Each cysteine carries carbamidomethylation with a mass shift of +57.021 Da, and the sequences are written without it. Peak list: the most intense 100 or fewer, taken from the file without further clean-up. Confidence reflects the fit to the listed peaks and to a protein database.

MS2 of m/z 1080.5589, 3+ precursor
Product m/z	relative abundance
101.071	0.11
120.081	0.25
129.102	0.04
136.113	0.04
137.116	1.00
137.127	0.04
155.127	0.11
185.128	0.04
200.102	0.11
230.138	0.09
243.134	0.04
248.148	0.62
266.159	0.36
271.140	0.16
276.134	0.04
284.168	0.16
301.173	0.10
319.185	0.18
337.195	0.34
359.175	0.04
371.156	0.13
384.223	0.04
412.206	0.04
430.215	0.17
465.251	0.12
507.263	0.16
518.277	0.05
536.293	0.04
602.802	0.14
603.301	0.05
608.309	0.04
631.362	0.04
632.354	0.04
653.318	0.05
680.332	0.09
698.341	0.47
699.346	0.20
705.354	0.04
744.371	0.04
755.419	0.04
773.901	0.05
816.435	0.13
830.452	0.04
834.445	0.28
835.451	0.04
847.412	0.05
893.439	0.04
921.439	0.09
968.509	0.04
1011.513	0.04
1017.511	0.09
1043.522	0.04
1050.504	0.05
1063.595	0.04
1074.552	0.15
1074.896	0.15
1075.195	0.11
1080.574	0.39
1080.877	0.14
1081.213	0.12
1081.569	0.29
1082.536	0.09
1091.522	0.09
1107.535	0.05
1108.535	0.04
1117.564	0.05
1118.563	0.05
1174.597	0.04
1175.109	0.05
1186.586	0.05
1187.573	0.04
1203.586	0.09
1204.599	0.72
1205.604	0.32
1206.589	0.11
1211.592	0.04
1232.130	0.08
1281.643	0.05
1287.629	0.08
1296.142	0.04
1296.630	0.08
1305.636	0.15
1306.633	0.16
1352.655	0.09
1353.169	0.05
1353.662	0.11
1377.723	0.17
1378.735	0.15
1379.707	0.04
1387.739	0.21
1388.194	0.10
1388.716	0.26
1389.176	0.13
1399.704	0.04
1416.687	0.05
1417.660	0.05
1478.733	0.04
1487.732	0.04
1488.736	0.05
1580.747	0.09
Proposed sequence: EK[Label:13C(6)15N(2)]AQALEDLAGFK[Label:13C(6)15N(2)]ELFQTPGTDK[Label:13C(6)15N(2)]PTTDEK[Label:13C(6)15N(2)], probability 0.99
Modifications: a heavy SILAC label on K2, a heavy SILAC label on K13, a heavy SILAC label on K23 and a heavy SILAC label on K29; Monoisotopic mass: 3238.6551 Da; Matched intensity: 67%; Backbone bonds with an ion: 19 of 28; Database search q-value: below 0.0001; Taxon: Homo sapiens; Neutral mass: 3238.655 Da
What each peak is: 155.127 = y1, 284.168 = y2, 200.102 = y3 2+, 698.341 = y6, 834.445 = y7, 1050.504 = y9, 1107.535 = y10, 1204.599 = y11, 602.802 = y11 2+, 1305.636 = y12, 653.318 = y12 2+, 1580.747 = y14, 847.412 = y15 2+, 1117.564 = y20 2+, 1296.142 = y23 2+, 1388.194 = y25 2+, 1487.732 = y27 2+, 266.159 = b2, 337.195 = b3, 465.251 = b4, 536.293 = b5, 893.439 = b8, 1281.643 = b12, 773.901 = b14 2+, 830.452 = b15 2+, 1203.586 = b22 2+, 1478.733 = b27 2+, 137.116 = y1-H2O, 680.332 = y6-H2O, 816.435 = y7-H2O, 1186.586 = y11-H2O, 1187.573 = y11-NH3, 1287.629 = y12-H2O, 1416.687 = y13-NH3, 1379.707 = y25-NH3 2+, 248.148 = b2-H2O, 319.185 = b3-H2O, 518.277 = b5-H2O, 631.362 = b6-H2O, 632.354 = b6-NH3, 1074.552 = p-H2O 3+, 185.128 = int AL, 243.134 = int LE, 271.140 = int AQA, 276.134 = int FQ, 371.156 = int PGTD, 384.223 = int AQAL, 507.263 = int PGTDK[Label:13C(6)15N(2)], 101.071 = Imm-Q, 120.081 = Imm-F, 603.301 = y11 2+ 13C, 699.346 = y6 13C, 835.451 = y7 13C, 1074.896 = p-H2O 3+ 13C, 1108.535 = y10 13C, 1205.604 = y11 13C, 1306.633 = y12 13C

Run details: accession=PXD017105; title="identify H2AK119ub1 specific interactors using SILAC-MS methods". Organism of origin: Homo sapiens. Protease for the digest: trypsin. Precursors were fragmented using HCD; instrument: Q Exactive.